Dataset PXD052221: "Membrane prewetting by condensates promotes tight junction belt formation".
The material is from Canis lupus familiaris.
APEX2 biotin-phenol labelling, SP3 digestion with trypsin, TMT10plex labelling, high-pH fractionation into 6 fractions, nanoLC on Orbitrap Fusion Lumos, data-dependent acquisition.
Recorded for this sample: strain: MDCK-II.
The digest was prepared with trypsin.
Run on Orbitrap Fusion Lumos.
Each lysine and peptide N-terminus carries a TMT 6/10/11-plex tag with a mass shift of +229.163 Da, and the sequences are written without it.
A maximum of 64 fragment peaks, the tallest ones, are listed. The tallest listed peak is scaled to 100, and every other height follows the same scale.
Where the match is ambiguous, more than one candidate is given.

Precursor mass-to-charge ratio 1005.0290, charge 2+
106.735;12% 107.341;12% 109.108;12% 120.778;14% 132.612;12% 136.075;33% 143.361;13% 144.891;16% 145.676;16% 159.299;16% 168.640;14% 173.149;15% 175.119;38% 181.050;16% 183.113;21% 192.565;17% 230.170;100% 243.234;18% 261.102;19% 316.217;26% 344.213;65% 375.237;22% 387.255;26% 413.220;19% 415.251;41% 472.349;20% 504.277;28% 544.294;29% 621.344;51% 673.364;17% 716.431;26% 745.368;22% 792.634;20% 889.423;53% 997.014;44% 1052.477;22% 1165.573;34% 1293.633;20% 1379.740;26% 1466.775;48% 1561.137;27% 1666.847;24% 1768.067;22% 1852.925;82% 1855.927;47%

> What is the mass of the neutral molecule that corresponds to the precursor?
M = (m/z − 1.00728) × 2 = 2008.043 Da.

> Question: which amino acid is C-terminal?
R (arginine).

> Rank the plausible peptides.
NAESNGSYLQLVEISR
Reliability: very high, 99%
Other contenders: none

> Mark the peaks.
136.075 = Y immonium, 175.119 = y1, 230.170 = intact tag, 316.217 = a1, 344.213 = b1, 375.237 = y3, 387.255 = a2, 415.251 = b2, 504.277 = y4, 544.294 = b3, 716.431 = y6, 745.368 = b5, 889.423 = b7, 1052.477 = b8, 1165.573 = b9, 1293.633 = b10

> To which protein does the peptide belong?
Alpha-2-HS-glycoprotein (AHSG, P12763, Bos taurus), residues 172 to 187.

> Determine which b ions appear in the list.
b1, b2, b3, b5, b7, b8, b9 and b10.